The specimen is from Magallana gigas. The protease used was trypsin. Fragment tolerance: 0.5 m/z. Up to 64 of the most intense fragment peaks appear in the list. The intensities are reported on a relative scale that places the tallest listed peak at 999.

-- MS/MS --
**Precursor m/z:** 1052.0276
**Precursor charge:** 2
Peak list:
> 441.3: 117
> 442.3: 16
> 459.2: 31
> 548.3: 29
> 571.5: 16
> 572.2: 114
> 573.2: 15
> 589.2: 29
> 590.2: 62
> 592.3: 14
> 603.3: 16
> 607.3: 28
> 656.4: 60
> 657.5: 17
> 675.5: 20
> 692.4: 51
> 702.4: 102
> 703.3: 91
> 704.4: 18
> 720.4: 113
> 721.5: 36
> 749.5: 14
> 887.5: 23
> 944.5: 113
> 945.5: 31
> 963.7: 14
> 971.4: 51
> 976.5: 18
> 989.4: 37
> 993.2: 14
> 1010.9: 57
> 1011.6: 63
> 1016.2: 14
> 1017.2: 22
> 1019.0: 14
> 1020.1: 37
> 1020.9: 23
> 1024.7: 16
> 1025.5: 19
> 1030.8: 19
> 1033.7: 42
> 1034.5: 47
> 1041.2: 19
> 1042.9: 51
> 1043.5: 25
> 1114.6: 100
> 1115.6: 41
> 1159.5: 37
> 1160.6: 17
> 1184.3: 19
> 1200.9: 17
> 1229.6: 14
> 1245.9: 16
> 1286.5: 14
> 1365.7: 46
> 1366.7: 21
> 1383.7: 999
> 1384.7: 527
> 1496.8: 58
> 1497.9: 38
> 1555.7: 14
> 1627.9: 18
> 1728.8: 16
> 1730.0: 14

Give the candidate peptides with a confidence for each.
QM(ox)VTMIPGDGIGPEISQSVK
How sure: 98%

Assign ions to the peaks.
548.3 (y5) | 887.5 (y8) | 944.5 (y9) | 1114.6 (y11) | 1383.7 (y14) | 1496.8 (y15) | 607.3 (b5) | 720.4 (b6) | 989.4 (b9) | 1159.5 (b11) | 1555.7 (b15) | 1365.7 (y14-H2O) | 459.2 (b4-NH3) | 589.2 (b5-H2O) | 590.2 (b5-NH3) | 702.4 (b6-H2O) | 971.4 (b9-H2O) | 721.5 (b6+i) | 945.5 (y9+i) | 1115.6 (y11+i) | 1160.6 (b11+i) | 1384.7 (y14+i) | 1497.9 (y15+i)